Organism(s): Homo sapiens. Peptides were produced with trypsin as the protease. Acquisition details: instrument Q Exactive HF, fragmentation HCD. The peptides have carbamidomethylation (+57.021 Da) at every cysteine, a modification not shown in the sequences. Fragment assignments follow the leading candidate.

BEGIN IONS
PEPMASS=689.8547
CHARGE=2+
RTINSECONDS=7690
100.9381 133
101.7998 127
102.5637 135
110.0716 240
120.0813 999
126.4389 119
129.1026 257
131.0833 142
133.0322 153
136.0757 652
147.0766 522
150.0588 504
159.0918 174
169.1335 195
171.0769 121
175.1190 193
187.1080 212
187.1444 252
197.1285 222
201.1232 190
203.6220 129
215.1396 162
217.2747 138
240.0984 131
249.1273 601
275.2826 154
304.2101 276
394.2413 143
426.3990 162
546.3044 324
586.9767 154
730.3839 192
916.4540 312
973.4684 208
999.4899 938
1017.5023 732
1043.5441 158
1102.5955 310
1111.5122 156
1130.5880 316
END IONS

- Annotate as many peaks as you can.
  y1 150.06
y2 249.13
b4 546.30
b6 730.38
b8 916.45
b9 1017.50
b10 1130.59
b9-H2O 999.49
a10 1102.60
internal-TI-CO 187.14
internal-TI-H2O 197.13
internal-TI 215.14
immonium F 120.08

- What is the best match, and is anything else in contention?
  RLEFPSGETIVM - 99%

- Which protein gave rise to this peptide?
  SEC23-interacting protein (SEC23IP, Q9Y6Y8), residues 382 to 393.

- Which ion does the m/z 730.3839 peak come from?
  m/z: 730.3839 | Ion: b6 | Description: the first 6 residues (RLEFPS), charge 1+